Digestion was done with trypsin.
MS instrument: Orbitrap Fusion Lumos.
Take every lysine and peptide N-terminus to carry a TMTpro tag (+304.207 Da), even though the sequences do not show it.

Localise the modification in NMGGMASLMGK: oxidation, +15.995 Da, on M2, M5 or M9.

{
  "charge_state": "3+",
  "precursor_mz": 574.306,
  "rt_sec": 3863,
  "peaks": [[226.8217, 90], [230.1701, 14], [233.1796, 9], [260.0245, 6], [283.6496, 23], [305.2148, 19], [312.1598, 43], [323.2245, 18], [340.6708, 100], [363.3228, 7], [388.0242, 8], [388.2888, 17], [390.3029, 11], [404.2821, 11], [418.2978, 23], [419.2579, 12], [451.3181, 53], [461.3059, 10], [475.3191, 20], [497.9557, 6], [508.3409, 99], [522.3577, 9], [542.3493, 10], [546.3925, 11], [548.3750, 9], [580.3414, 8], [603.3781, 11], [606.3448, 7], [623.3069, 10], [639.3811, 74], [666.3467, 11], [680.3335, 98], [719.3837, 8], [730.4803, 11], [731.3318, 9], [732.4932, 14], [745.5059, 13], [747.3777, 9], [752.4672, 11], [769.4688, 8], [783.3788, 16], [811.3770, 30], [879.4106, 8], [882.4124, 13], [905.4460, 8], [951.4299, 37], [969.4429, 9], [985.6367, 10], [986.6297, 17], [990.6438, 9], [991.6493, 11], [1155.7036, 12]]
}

Putting the modification on M2 matches b3 at 623.3069 and b4 at 680.3335; putting it on M5 does not. The assignment to M2 agrees with y3 at 639.3811, b4 at 680.3335 and b5 at 811.3770, while the assignment to M9 does not. M2 is the site: NM(+15.99)GGMASLMGK.

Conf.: 99%
Peaks accounted for: tag ion = 305.21 | b1 = 419.26 | y1 = 451.32 | y2 = 508.34 | b3 = 623.31 | y3 = 639.38 | b4 = 680.33 | b5-CH4SO = 747.38 | y4 = 752.47 | a5 = 783.38 | b5 = 811.38 | b6 = 882.41 | b7-CH4SO = 905.45 | b7-H2O = 951.43 | b7 = 969.44